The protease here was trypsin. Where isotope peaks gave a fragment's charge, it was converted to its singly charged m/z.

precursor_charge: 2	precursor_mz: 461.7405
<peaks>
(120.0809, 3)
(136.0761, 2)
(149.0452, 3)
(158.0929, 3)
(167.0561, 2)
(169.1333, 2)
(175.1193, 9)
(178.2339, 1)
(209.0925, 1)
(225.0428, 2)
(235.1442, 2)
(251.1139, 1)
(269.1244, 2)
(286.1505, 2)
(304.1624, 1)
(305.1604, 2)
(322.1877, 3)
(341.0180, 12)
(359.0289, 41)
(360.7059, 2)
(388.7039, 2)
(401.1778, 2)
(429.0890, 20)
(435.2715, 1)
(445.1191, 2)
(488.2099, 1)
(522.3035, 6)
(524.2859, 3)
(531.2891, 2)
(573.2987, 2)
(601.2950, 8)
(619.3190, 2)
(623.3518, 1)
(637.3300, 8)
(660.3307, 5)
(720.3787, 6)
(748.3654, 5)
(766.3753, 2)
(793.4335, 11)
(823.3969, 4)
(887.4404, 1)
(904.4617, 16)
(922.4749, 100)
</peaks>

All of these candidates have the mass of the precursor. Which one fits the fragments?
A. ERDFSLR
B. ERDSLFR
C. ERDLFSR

The answer is B. Matched b and y ions stand at 7 for A, 11 for B and 7 for C.

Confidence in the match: 0.99
Annotated peaks: 175.1193 y1, 322.1877 y2, 435.2715 y3, 522.3035 y4, 637.3300 y5, 793.4335 y6, 286.1505 b2, 401.1778 b3, 488.2099 b4, 601.2950 b5, 748.3654 b6, 158.0929 y1-NH3, 305.1604 y2-NH3, 619.3190 y5-H2O, 388.7039 y6-NH3²⁺, 269.1244 b2-NH3, 573.2987 a5, 922.4749 parent, 120.0809 immonium F